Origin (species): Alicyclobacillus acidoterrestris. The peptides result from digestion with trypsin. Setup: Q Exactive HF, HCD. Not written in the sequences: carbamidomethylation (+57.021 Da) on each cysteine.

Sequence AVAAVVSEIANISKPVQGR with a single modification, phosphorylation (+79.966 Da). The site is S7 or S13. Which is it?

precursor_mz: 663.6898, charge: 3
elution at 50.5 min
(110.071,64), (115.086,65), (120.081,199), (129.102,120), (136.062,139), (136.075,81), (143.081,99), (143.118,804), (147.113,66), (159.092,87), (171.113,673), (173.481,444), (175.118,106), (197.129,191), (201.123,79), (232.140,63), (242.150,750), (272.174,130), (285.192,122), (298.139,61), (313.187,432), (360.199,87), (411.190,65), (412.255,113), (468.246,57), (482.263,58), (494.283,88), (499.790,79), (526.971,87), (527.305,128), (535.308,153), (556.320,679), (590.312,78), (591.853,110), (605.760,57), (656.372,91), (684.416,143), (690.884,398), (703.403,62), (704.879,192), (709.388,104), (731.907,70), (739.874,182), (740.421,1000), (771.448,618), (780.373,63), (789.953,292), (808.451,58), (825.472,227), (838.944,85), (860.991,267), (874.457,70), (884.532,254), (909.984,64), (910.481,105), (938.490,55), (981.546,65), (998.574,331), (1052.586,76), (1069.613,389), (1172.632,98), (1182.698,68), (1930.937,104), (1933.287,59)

Ion(s) y7 at 771.448, y9 at 998.574 and y10 at 1069.613: match for S7, no match for S13. Site = S7; peptide = AVAAVVS[Phospho]EIANISKPVQGR.

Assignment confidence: almost certain, 99%
Peak identities: y14-H3PO4^2 = 740.421 | a2 = 143.118 | b3 = 242.150 | y5 = 556.320 | b2 = 171.113 | y7 = 771.448 | b4 = 313.187 | y13-H3PO4^2 = 690.884 | y10 = 1069.613 | y9 = 998.574 | y15-H3PO4^2 = 789.953 | y17-H3PO4^2 = 860.991 | y8 = 884.532 | y16-H3PO4^2 = 825.472 | PV internal = 197.129 | y13^2 = 739.874 | y10^2 = 535.308 | y6 = 684.416 | a4 = 285.192 | b5 = 412.255 | y11^2 = 591.853 | y1 = 175.118 | y17^2+i = 910.481 | b8-H3PO4 = 709.388 | AA internal = 143.081 | y12^2 = 656.372 | y3 = 360.199 | y15^2 = 838.944 | y9^2 = 499.790 | IS internal = 201.123 | y10-NH3 = 1052.586 | y16^2 = 874.457 | y11 = 1182.698 | AA-CO internal = 115.086 | y9-NH3 = 981.546 | y17^2 = 909.984 | y2 = 232.140